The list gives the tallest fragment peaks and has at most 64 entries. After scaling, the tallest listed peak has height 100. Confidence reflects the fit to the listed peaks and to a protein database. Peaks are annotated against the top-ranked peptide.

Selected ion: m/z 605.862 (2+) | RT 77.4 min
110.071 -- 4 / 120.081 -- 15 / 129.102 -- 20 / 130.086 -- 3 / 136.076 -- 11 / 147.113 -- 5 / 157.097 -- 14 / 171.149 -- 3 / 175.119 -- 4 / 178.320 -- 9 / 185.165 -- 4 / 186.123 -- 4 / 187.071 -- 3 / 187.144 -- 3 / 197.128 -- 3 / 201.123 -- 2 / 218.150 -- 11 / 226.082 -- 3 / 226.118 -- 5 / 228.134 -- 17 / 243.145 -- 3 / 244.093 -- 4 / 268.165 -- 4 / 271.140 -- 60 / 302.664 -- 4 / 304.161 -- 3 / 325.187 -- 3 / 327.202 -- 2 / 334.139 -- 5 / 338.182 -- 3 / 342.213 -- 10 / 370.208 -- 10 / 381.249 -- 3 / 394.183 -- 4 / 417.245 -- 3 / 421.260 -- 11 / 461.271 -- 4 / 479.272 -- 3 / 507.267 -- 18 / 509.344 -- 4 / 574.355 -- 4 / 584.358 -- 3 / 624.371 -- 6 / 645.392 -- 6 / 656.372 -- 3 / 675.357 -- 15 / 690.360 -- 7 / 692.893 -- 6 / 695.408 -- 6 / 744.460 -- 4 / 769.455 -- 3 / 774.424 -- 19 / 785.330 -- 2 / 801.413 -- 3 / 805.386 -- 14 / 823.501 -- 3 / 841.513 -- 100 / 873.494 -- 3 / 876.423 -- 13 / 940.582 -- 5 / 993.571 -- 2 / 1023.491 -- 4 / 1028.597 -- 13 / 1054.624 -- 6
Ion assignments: 147.113 y1; 218.150 y2; 461.271 y4; 574.355 y5; 645.392 y6; 744.460 y7; 841.513 y8; 421.260 y8++; 940.582 y9; 1054.624 y10; 157.097 b1; 271.140 b2; 370.208 b3; 993.571 b9; 130.086 y1-NH3; 201.123 y2-NH3; 823.501 y8-H2O; 129.102 a1; 243.145 a2; 342.213 a3; 187.071 internal DA; 197.128 internal VP; 268.165 internal PVA; 381.249 internal PVAL; 509.344 internal PVALK; 624.371 internal PVALKD
Call: [Carbamyl]-LNVPVALKDAK, 0.85
Mods: carbamylation on the N-terminus; Theoretical neutral mass: 1209.7081 Da; Explained intensity: 55%

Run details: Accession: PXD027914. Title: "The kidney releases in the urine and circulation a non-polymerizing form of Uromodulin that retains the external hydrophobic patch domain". The sample: organism: Homo sapiens; method: Orbitrap Fusion Lumos, trypsin digest, EThcD. The protease used was trypsin. Note that fragmentation was by HCD.